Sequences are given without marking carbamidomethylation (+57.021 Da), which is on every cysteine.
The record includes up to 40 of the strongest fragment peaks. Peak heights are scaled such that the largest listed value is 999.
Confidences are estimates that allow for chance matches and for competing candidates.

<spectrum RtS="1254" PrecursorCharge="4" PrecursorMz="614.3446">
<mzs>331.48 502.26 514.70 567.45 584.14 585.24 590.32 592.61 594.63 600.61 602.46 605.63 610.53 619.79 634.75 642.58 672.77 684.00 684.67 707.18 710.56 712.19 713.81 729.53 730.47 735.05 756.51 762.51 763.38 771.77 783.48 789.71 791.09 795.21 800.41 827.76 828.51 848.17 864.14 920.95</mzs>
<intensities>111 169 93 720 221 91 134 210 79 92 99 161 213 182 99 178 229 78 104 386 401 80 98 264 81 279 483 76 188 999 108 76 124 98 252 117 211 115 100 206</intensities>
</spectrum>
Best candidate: unidentified
Observed mass: 2453.349 Da

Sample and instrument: The sample comes from Caenorhabditis elegans. Recorded for this sample: strain: N2; genotype: wild type; material: whole worms; time: young adult; extract: amyloid enrichment (water-recovered, NaCl-precipitated insoluble fraction). Peptides were generated by digestion with trypsin. Fragmentation by HCD; spectra measured on Orbitrap Fusion Lumos. The fragment scans are low resolution (about ±0.5 m/z).